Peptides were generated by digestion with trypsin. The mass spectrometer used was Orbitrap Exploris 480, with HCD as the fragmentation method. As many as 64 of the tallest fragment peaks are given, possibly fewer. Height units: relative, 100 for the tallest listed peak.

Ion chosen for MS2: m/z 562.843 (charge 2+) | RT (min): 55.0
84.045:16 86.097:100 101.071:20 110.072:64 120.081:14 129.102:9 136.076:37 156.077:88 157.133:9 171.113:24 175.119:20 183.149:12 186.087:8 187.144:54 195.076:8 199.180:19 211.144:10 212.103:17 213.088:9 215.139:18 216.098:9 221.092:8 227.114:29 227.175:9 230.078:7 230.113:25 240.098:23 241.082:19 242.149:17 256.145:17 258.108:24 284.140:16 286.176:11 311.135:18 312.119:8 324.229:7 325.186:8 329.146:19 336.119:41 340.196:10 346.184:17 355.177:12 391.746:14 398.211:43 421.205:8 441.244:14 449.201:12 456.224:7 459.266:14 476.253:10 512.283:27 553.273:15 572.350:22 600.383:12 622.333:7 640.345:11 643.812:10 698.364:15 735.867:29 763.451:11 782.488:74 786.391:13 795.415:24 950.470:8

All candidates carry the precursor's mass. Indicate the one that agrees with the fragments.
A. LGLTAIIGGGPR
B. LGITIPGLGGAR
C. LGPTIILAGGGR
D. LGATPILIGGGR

Option D.

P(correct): 0.99
Assigned peaks: 86.10 L/I immonium, 782.49 y8, 230.11 int. GAT, 171.11 b2, 572.35 y6, 175.12 y1, 242.15 b3, 212.10 int. GAT-18, 346.18 y4, 459.27 y5, 391.75 y8^2, 325.19 b4-18, 324.23 int. PIL